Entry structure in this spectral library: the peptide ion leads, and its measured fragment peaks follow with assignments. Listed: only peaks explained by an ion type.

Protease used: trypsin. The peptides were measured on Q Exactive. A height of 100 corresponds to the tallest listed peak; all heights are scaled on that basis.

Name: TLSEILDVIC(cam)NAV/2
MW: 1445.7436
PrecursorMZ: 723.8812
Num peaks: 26
102.056 4 imm E
118.087 11 y1
133.044 35 imm C(cam)
187.145 100 a2
189.123 10 y2
197.129 3 b2-H2O
215.140 38 b2
284.161 12 b3-H2O
302.170 3 b3
312.156 11 int(LSE-H2O)
328.186 16 int(LDV)
330.166 17 int(LSE)
342.201 13 int(ILD)
346.118 30 int(C(cam)NA)
388.163 6 int(IC(cam)N)
413.205 22 b4-H2O
431.214 14 b4
443.253 5 int(LSEI)
446.174 8 y4-NH3
459.202 3 int(IC(cam)NA)
463.201 4 y4
516.306 5 a5
526.284 12 b5-H2O
544.295 8 b5
754.408 5 b7-H2O
772.400 16 b7
How sure: firm

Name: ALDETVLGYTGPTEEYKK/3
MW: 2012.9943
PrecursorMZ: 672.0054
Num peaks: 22
102.055 21 imm E
129.102 46 y1-H2O
130.086 12 y1-NH3
136.076 52 imm Y
147.113 7 y1
157.134 100 a2
185.128 23 b2
275.208 17 y2
300.155 9 b3
322.140 3 int(GYT)
328.113 43 int(DET-H2O)
346.124 22 int(DET)
438.275 5 y3
457.193 5 int(PTEE)
567.304 6 y4
696.354 5 y5
894.440 7 y7
951.473 31 y8
963.461 9 y17-NH3^2+
1052.514 15 y9
1272.607 54 y11
1385.679 16 y12
How sure: firm

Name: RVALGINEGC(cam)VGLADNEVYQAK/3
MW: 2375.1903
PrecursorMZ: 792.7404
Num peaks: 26
101.070 46 imm Q
102.056 42 imm E
129.103 69 y1-H2O
130.087 14 y1-NH3
133.043 50 imm C(cam)
136.076 100 imm Y
147.113 46 y1
218.149 37 y2
327.214 19 b3
329.183 20 y3-NH3
359.119 17 int(DNE)
497.319 45 b5
509.269 63 y4
582.406 38 a6
608.343 41 y5
610.405 50 b6
724.445 49 b7
851.419 14 y7
910.508 34 b9
966.455 20 y8
1037.487 57 y9
1042.542 18 a10
1070.548 32 b10
1207.604 18 y11
1209.602 15 b12-NH3
1226.629 40 b12
How sure: firm